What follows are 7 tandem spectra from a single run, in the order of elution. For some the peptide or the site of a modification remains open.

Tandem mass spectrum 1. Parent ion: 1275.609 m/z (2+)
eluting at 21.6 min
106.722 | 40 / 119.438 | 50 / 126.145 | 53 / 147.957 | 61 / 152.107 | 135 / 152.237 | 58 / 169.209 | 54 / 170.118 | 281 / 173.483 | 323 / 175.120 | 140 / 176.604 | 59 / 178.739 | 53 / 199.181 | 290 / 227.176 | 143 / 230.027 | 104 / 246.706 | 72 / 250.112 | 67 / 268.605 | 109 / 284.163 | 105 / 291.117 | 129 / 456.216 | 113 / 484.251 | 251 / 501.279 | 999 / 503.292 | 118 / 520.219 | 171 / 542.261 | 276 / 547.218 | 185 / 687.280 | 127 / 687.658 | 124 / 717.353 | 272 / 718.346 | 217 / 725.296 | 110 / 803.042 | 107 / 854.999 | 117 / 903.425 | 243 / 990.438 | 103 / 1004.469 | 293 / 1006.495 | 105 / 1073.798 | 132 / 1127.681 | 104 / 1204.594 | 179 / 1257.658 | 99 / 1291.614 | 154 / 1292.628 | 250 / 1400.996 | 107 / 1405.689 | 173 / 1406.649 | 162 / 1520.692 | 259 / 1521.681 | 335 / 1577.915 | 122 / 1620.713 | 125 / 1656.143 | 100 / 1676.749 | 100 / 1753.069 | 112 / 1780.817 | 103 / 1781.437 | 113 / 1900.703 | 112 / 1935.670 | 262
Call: IISANGC[Carbamidomethyl]K[hydroxyisobutyryl]VDN[Deamidated]SSLTGESEPQTR
Confidence in the match: very low
Competing matches: IISAN[Deamidated]GC[Carbamidomethyl]K[hydroxyisobutyryl]VDNSSLTGESEPQTR (very low)
Measured neutral mass: 2549.203 Da
Peak assignments (best match): 175.120 -> y1, 199.181 -> a2, 227.176 -> b2, 484.251 -> y4-17, 501.279 -> y4, 717.353 -> y6, 903.425 -> y8, 1004.469 -> y9, 1204.594 -> y11, 1291.614 -> y12, 1406.649 -> y13, 1521.681 -> y14, 1620.713 -> y15

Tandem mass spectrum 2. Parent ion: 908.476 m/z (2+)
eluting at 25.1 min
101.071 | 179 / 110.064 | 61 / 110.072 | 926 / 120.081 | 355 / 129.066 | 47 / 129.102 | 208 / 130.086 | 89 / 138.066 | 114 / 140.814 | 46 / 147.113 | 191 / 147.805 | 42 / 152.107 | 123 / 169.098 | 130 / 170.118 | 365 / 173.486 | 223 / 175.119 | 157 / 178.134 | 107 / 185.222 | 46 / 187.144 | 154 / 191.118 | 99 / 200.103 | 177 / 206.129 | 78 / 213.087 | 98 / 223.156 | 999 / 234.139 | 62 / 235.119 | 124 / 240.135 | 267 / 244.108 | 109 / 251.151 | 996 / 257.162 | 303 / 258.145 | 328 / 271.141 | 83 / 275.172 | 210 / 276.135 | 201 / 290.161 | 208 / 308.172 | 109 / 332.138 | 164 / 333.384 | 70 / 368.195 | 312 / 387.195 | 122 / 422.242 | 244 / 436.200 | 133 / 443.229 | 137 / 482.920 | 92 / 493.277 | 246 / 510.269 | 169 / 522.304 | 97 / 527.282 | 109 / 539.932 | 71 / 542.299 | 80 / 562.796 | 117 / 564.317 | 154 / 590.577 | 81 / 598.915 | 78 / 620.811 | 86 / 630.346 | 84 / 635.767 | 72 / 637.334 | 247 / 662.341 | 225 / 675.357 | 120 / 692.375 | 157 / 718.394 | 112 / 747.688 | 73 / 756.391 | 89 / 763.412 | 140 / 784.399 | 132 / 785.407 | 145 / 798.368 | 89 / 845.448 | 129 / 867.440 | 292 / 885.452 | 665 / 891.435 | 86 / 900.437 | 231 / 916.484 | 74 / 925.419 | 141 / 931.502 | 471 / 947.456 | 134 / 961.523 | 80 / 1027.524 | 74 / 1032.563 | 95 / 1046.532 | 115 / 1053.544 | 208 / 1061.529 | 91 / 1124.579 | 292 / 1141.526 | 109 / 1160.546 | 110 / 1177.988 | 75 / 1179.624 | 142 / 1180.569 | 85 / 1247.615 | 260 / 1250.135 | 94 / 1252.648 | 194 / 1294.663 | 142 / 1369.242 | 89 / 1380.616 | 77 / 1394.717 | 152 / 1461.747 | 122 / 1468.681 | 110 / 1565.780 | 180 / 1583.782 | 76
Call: HLGK[hydroxyisobutyryl]DFTPAAQAAFQK
Confidence in the match: high
Calculated mass: 1814.9315 Da; Measured neutral mass: 1814.937 Da
Peak assignments: 101.071 -> imm(Q), 110.072 -> imm(H), 120.081 -> imm(F), 129.102 -> y1-18, 130.086 -> y1-17, 147.113 -> y1, 169.098 -> PA internal, 200.103 -> AQ internal, 223.156 -> a2, 240.135 -> PAA internal, 251.151 -> b2, 257.162 -> y2-18, 258.145 -> y2-17, 271.141 -> AAQ internal, 275.172 -> y2, 276.135 -> FQ internal, 290.161 -> b3-18, 308.172 -> b3, 368.195 -> PAAQ internal, 422.242 -> y3, 493.277 -> y4, 510.269 -> PAAQAA internal, 522.304 -> b4, 527.282 -> b9(2+), 562.796 -> b10(2+), 564.317 -> y5, 637.334 -> b5, 662.341 -> b12(2+), 675.357 -> y6-17, 692.375 -> y6, 763.412 -> y7, 784.399 -> b6, 867.440 -> b7-18, 885.452 -> b7, 931.502 -> y9, 1032.563 -> y10, 1053.544 -> b9, 1124.579 -> b10, 1179.624 -> y11, 1252.648 -> b11, 1294.663 -> y12, 1394.717 -> b13, 1565.780 -> y14

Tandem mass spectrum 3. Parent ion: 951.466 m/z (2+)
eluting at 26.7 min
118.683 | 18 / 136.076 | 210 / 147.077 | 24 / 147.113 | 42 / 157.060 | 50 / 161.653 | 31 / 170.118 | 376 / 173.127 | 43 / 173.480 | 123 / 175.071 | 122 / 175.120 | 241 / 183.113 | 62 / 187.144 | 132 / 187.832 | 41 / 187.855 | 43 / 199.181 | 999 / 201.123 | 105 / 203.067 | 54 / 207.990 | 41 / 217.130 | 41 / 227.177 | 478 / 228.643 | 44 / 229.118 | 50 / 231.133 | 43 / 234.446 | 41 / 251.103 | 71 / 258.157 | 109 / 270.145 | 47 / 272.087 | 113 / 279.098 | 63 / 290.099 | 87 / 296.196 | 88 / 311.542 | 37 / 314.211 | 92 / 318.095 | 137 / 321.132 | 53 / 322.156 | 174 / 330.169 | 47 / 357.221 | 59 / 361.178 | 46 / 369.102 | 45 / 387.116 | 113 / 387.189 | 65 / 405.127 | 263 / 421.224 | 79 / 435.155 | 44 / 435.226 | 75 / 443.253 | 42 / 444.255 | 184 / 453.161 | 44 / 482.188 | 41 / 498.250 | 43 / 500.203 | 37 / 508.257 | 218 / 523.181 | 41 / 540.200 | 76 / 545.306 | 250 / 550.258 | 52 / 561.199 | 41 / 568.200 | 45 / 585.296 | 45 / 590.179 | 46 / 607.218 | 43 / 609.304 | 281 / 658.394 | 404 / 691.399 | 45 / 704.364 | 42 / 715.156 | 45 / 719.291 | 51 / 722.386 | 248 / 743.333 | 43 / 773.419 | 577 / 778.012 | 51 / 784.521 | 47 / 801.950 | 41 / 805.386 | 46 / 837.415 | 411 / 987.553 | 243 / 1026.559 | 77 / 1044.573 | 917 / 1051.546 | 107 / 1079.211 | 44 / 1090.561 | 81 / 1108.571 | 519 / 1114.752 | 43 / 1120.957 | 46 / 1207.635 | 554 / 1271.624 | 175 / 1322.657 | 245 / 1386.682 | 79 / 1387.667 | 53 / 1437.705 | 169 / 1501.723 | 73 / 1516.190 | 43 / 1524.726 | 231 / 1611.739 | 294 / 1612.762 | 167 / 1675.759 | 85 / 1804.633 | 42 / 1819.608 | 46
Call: ILSSDDYGK[hydroxyisobutyryl]DLTSVM[Oxidation]R
Confidence in the match: high
Calculated mass: 1900.9088 Da; Organism: Mus musculus; Measured neutral mass: 1900.917 Da
Peak assignments: 136.076 -> imm(Y), 175.120 -> y1, 199.181 -> a2, 227.177 -> b2, 258.157 -> y2-64, 272.087 -> SSD-18 internal, 290.099 -> SSD internal, 296.196 -> b3-18, 314.211 -> b3, 318.095 -> SDD internal, 322.156 -> y2, 330.169 -> DLT internal, 387.189 -> GK[hydroxyisobutyryl]D internal, 405.127 -> SSDD internal, 421.224 -> y3, 435.226 -> YGK[hydroxyisobutyryl] internal, 443.253 -> K[hydroxyisobutyryl]DL internal, 444.255 -> y4-64, 508.257 -> y4, 545.306 -> y5-64, 609.304 -> y5, 658.394 -> y6-64, 722.386 -> y6, 773.419 -> y7-64, 837.415 -> y7, 987.553 -> y8-64, 1044.573 -> y9-64, 1051.546 -> y8, 1090.561 -> y9-18, 1108.571 -> y9, 1207.635 -> y10-64, 1271.624 -> y10, 1322.657 -> y11-64, 1524.726 -> y13-64, 1675.759 -> y14

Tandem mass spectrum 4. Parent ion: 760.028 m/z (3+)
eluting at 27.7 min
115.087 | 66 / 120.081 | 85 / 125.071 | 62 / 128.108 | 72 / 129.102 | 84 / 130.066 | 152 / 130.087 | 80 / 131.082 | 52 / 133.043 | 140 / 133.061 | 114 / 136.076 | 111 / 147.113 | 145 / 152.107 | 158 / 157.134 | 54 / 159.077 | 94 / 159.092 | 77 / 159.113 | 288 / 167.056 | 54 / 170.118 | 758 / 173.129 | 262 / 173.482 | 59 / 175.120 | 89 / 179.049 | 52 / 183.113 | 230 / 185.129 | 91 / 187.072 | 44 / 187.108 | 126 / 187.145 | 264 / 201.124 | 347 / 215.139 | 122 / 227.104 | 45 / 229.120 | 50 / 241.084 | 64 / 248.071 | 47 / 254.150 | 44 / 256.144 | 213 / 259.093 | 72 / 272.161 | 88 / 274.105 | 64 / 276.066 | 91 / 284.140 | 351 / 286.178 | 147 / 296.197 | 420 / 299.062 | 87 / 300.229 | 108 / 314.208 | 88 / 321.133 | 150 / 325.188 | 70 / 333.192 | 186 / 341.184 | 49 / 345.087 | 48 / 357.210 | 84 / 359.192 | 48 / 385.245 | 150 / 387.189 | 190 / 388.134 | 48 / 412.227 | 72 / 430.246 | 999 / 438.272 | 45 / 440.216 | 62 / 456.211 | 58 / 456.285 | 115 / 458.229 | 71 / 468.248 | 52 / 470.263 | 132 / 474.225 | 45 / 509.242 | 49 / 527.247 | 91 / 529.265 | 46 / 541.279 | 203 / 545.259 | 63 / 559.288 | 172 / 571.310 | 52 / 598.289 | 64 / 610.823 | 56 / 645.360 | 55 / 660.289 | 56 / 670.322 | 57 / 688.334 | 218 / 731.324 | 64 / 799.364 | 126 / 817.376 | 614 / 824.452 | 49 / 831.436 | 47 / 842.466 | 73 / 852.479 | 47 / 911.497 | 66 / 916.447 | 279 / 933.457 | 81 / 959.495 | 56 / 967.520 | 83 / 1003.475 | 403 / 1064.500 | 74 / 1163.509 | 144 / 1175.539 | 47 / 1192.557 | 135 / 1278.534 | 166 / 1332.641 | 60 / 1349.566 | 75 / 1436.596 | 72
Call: VTLAAN[Deamidated]GK[hydroxyisobutyryl]SADC[Carbamidomethyl]SVEEEPWK
Confidence in the match: high
Calculated mass: 2277.0471 Da; Organism: Mus musculus; Measured neutral mass: 2277.062 Da
Peak assignments: 129.102 -> y1-18, 130.087 -> y1-17, 131.082 -> SA-28 internal, 133.043 -> imm(C(cam)), 147.113 -> y1, 157.134 -> LA-28 internal, 159.077 -> SA internal, 159.092 -> imm(W), 159.113 -> SV-28 internal, 173.129 -> a2, 183.113 -> b2-18, 185.129 -> LA internal, 187.072 -> AN[Deamidated] internal, 187.108 -> SV internal, 187.145 -> TL-28 internal, 201.124 -> b2, 215.139 -> TL internal, 227.104 -> EP internal, 229.120 -> VE internal, 241.084 -> EE-18 internal, 248.071 -> C[Carbamidomethyl]S internal, 256.144 -> PW-28 internal, 259.093 -> EE internal, 272.161 -> GK[hydroxyisobutyryl] internal, 274.105 -> SAD internal, 276.066 -> DC[Carbamidomethyl] internal, 284.140 -> PW internal, 286.178 -> TLA internal, 296.197 -> b3-18, 314.208 -> b3, 333.192 -> y2, 341.184 -> GK[hydroxyisobutyryl]S-18 internal, 359.192 -> GK[hydroxyisobutyryl]S internal, 385.245 -> b4, 387.189 -> N[Deamidated]GK[hydroxyisobutyryl] internal, 388.134 -> EEE internal, 430.246 -> y3, 438.272 -> b5-18, 456.285 -> b5, 458.229 -> AN[Deamidated]GK[hydroxyisobutyryl] internal, 541.279 -> y4-18, 559.288 -> y4, 571.310 -> b6, 670.322 -> y5-18, 688.334 -> y5, 799.364 -> y6-18, 817.376 -> y6, 824.452 -> b8-18, 842.466 -> b8, 916.447 -> y7, 1003.475 -> y8, 1163.509 -> y9, 1278.534 -> y10, 1349.566 -> y11, 1436.596 -> y12

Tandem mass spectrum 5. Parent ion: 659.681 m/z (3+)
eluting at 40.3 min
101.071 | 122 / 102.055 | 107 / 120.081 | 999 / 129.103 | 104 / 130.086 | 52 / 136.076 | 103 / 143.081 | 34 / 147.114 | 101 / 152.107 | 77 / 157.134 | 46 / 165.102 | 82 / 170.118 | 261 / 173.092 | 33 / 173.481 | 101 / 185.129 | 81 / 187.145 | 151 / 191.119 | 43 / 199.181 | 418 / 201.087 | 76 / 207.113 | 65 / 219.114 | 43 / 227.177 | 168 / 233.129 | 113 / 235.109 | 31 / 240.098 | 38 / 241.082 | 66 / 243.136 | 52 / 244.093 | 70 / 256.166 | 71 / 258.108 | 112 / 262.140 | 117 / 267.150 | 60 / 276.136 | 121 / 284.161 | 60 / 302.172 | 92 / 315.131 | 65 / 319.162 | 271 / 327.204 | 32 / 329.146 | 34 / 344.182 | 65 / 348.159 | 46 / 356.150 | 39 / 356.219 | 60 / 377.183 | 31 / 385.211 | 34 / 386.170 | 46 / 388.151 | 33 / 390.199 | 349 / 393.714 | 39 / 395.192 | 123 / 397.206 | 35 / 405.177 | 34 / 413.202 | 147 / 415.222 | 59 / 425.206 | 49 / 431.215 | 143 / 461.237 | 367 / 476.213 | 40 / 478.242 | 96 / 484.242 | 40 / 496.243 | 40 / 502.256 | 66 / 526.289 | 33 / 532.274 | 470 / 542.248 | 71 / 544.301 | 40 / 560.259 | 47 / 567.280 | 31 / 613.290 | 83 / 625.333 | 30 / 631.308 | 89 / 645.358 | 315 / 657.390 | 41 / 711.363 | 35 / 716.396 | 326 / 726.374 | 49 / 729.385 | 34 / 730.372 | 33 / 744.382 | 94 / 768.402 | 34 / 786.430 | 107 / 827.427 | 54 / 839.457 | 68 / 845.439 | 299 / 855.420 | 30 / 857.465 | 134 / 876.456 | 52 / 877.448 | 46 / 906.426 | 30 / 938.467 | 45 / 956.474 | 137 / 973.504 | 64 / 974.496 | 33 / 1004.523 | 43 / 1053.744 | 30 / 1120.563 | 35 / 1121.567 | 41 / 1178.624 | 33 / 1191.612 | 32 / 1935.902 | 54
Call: LIESK[hydroxyisobutyryl]EAFQEALAAAGDK
Confidence in the match: high
Calculated mass: 1976.0102 Da; Organism: Mus musculus; Measured neutral mass: 1976.021 Da
Peak assignments: 101.071 -> imm(Q), 102.055 -> imm(E), 120.081 -> imm(F), 129.103 -> y1-18, 130.086 -> y1-17, 143.081 -> AA internal, 147.114 -> y1, 157.134 -> AL-28 internal, 173.092 -> EA-28 internal, 185.129 -> AL internal, 191.119 -> AF-28 internal, 199.181 -> a2, 201.087 -> EA internal, 219.114 -> AF internal, 227.177 -> b2, 240.098 -> QE-18 internal, 243.136 -> IE internal, 244.093 -> AGD internal, 256.166 -> ALA internal, 258.108 -> QE internal, 262.140 -> y2, 276.136 -> FQ internal, 284.161 -> SK[hydroxyisobutyryl]-18 internal, 302.172 -> SK[hydroxyisobutyryl] internal, 315.131 -> AAGD internal, 319.162 -> y3, 327.204 -> ALAA internal, 329.146 -> QEA internal, 344.182 -> K[hydroxyisobutyryl]E internal, 348.159 -> EAF internal, 356.219 -> b3, 385.211 -> EALA internal, 390.199 -> y4, 393.714 -> b6(2+), 397.206 -> K[hydroxyisobutyryl]EA-18 internal, 405.177 -> FQE internal, 413.202 -> ESK[hydroxyisobutyryl]-18 internal, 415.222 -> K[hydroxyisobutyryl]EA internal, 431.215 -> ESK[hydroxyisobutyryl] internal, 461.237 -> y5, 476.213 -> EAFQ internal, 478.242 -> y10-18(2+), 502.256 -> SK[hydroxyisobutyryl]EA internal, 532.274 -> y6, 544.301 -> IESK[hydroxyisobutyryl] internal, 560.259 -> ESK[hydroxyisobutyryl]E internal, 645.358 -> y7, 657.390 -> b5, 716.396 -> y8, 786.430 -> b6, 827.427 -> y9-18, 839.457 -> b7-18, 845.439 -> y9, 857.465 -> b7, 956.474 -> y10-17, 973.504 -> y10, 1004.523 -> b8, 1120.563 -> y11, 1121.567 -> y11 M+1, 1191.612 -> y12

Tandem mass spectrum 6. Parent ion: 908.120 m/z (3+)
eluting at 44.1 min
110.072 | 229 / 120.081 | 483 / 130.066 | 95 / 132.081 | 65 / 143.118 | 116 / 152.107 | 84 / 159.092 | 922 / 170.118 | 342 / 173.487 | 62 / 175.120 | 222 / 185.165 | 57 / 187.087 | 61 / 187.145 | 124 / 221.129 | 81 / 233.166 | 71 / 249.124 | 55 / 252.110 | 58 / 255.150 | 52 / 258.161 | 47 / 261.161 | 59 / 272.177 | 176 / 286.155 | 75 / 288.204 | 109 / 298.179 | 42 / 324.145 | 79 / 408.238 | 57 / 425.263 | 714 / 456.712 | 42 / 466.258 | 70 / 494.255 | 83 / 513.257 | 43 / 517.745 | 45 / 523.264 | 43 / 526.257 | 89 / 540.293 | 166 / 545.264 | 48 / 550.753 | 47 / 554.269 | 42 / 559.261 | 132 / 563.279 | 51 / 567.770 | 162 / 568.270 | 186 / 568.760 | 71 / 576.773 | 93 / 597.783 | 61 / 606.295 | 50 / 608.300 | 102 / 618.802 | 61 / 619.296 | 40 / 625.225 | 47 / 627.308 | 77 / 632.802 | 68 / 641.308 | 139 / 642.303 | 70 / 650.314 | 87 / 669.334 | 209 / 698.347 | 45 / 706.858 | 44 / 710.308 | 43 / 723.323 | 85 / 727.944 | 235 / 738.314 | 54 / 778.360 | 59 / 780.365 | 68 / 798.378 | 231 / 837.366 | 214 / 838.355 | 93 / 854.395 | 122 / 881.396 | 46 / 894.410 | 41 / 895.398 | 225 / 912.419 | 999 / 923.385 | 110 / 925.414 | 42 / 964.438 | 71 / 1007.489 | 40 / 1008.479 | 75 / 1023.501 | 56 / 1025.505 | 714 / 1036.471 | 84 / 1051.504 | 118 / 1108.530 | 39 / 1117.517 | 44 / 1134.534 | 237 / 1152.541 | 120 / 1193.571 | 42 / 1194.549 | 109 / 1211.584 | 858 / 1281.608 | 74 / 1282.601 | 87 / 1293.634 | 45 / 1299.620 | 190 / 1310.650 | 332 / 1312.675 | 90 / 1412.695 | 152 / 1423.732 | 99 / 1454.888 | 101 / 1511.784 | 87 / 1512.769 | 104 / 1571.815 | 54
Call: GIWHNDNK[hydroxyisobutyryl]TFLVWINEEDHLR
Confidence in the match: high
Calculated mass: 2721.3299 Da; Organism: Mus musculus; Measured neutral mass: 2721.338 Da
Peak assignments: 110.072 -> imm(H), 120.081 -> imm(F), 143.118 -> a2, 159.092 -> imm(W), 175.120 -> y1, 221.129 -> TF-28 internal, 233.166 -> FL-28 internal, 249.124 -> TF internal, 252.110 -> HN internal, 258.161 -> VW-28 internal, 261.161 -> FL internal, 286.155 -> VW internal, 288.204 -> y2, 324.145 -> WH internal, 408.238 -> y3-17, 425.263 -> y3, 456.712 -> y7(2+), 466.258 -> a4, 494.255 -> b4, 513.257 -> y8(2+), 517.745 -> b8-17(2+), 523.264 -> y4-17, 526.257 -> b8(2+), 540.293 -> y4, 567.770 -> b9-18(2+), 568.270 -> b9-17(2+), 576.773 -> b9(2+), 597.783 -> y9-17(2+), 606.295 -> y9(2+), 608.300 -> b5, 641.308 -> b10-18(2+), 650.314 -> b10(2+), 669.334 -> y5, 698.347 -> b11-17(2+), 706.858 -> b11(2+), 723.323 -> b6, 780.365 -> y6-18, 798.378 -> y6, 837.366 -> b7, 894.410 -> y7-18, 895.398 -> y7-17, 912.419 -> y7, 1007.489 -> y8-18, 1008.479 -> y8-17, 1023.501 -> a8, 1025.505 -> y8, 1051.504 -> b8, 1134.534 -> b9-18, 1152.541 -> b9, 1193.571 -> y9-18, 1194.549 -> y9-17, 1211.584 -> y9, 1281.608 -> b10-18, 1282.601 -> b10-17, 1293.634 -> y10-17, 1299.620 -> b10, 1310.650 -> y10, 1412.695 -> b11, 1423.732 -> y11, 1511.784 -> b12

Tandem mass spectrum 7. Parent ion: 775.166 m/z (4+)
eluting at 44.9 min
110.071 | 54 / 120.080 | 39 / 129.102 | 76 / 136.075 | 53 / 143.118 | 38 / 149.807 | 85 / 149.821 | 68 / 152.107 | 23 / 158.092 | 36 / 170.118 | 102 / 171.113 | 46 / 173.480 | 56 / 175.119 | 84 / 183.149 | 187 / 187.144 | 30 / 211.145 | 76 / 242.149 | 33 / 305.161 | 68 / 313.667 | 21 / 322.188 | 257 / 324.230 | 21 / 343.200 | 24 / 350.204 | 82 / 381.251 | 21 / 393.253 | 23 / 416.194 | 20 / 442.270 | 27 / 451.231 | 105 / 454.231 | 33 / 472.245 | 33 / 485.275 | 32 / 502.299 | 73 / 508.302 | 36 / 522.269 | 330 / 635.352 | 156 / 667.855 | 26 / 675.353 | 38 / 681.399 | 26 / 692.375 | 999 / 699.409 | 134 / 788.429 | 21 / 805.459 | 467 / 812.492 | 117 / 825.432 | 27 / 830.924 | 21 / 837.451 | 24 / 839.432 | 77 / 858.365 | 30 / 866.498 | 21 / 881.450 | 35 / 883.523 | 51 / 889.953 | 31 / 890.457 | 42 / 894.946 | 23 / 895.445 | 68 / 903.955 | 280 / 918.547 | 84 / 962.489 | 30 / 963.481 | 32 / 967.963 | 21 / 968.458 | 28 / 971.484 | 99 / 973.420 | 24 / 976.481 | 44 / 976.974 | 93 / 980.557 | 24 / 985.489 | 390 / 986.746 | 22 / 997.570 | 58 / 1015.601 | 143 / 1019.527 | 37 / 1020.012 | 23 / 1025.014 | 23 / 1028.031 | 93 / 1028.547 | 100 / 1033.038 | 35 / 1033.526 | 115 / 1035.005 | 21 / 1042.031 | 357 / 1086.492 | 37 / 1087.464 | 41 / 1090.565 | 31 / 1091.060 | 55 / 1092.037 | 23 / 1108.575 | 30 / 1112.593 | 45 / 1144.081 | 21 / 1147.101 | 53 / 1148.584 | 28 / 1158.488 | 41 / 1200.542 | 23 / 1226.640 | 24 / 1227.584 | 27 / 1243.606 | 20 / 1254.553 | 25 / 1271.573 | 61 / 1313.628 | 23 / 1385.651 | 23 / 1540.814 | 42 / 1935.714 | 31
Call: KVEQK[hydroxyisobutyryl]IANDNSLNHEYLPILGLAEFR
Confidence in the match: high
Calculated mass: 3096.6244 Da; Organism: Mus musculus; Measured neutral mass: 3096.635 Da
Peak assignments: 110.071 -> imm(H), 120.080 -> imm(F), 136.075 -> imm(Y), 143.118 -> LG-28 internal, 158.092 -> y1-17, 171.113 -> LG internal, 175.119 -> y1, 211.145 -> b2-17, 242.149 -> GLA internal, 305.161 -> y2-17, 322.188 -> y2, 324.230 -> LPI internal, 343.200 -> QK[hydroxyisobutyryl] internal, 350.204 -> b5(2+), 381.251 -> PILG internal, 442.270 -> b7(2+), 451.231 -> y3, 454.231 -> EQK[hydroxyisobutyryl]-18 internal, 472.245 -> EQK[hydroxyisobutyryl] internal, 485.275 -> b4, 508.302 -> y9(2+), 522.269 -> y4, 635.352 -> y5, 675.353 -> y6-17, 681.399 -> b5-18, 692.375 -> y6, 699.409 -> b5, 788.429 -> y7-17, 805.459 -> y7, 812.492 -> b6, 830.924 -> b14-17(2+), 839.432 -> b14(2+), 866.498 -> b7-17, 883.523 -> b7, 894.946 -> b15-18(2+), 895.445 -> b15-17(2+), 903.955 -> b15(2+), 918.547 -> y8, 976.481 -> b16-18(2+), 976.974 -> b16-17(2+), 980.557 -> b8-17, 985.489 -> b16(2+), 997.570 -> b8, 1015.601 -> y9, 1033.526 -> b17-17(2+), 1042.031 -> b17(2+), 1090.565 -> b18(2+), 1091.060 -> b18(2+) M+1, 1112.593 -> b9, 1147.101 -> b19(2+), 1226.640 -> b10, 1540.814 -> b13

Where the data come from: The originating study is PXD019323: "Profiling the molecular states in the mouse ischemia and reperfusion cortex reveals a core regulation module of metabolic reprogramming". The specimen is from Mus musculus. Brain tissue lysed in 8 M urea, reduced, alkylated, trypsin digested; lactylpeptides enriched with pan anti-lactyllysine antibody beads; nanoLC (EASY-nLC 1000, 15 cm C18) on Q Exactive Plus, DDA top 12. Protein cleavage by trypsin. Fragmentation was carried out by HCD, with Q Exactive Plus as the instrument.